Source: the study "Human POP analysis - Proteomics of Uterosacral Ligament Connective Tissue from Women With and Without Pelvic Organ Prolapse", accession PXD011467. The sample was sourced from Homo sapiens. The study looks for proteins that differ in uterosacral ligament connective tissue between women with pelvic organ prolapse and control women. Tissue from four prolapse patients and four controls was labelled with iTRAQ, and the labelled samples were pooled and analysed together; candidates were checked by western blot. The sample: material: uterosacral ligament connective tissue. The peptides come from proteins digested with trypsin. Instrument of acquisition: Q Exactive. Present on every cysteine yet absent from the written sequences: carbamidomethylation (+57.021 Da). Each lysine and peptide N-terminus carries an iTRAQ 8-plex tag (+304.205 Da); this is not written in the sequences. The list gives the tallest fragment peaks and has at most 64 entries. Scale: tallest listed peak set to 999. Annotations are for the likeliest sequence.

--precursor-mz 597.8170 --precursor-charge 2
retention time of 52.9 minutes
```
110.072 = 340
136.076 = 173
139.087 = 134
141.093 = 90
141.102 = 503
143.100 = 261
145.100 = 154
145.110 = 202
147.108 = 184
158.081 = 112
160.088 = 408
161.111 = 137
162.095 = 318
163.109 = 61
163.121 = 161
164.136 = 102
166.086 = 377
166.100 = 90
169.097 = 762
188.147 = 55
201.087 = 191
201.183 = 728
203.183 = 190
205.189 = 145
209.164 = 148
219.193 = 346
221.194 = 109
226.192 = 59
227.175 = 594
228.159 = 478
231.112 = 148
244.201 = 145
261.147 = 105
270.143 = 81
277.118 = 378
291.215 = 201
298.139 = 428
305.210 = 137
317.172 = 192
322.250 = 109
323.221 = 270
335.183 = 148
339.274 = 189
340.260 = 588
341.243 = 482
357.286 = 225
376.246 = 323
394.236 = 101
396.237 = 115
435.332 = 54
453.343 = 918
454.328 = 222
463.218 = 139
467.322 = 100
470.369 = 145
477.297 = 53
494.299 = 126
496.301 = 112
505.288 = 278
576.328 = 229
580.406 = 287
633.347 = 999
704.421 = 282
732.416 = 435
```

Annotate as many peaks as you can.
166.086  y(1)
277.118  y(2)-H2O
305.210  tag ion
376.246  b(1)
463.218  y(4)
477.297  a(2)
505.288  b(2)
576.328  b(3)
633.347  b(4)
704.421  a(5)
732.416  b(5)

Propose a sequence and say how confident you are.
AEAGVPAEF - 99%

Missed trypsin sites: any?
No.

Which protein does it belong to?
Filamin-A (FLNA, P21333), residues 2251 to 2259.